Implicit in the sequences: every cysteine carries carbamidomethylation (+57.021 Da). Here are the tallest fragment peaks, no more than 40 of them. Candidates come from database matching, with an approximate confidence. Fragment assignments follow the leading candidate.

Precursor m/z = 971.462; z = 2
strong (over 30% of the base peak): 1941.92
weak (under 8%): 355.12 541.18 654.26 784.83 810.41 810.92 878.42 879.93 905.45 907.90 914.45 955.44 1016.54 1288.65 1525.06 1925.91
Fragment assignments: 1016.54 (y8), 1288.65 (y12), 878.42 (y16 2+), 541.18 (b5), 654.26 (b6 +I), 784.83 (b15 2+)
Peptide call: DAHGCIGSAGYTYSQVKK, probable
Chemical formula: C83H128N24O28S
Monoisotopic mass: 1940.9051 Da
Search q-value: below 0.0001
Neutral mass: 1940.909 Da

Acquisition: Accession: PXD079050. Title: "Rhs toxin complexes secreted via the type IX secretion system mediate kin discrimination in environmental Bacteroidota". Sample source (organism): Chryseobacterium nematophagum. Sample conditions: material: culture supernatant (secreted proteins); genotype: wild type; time: overnight culture; extract: TCA precipitation. Protease for the digest: trypsin. Tandem mass spectra were obtained on timsTOF HT.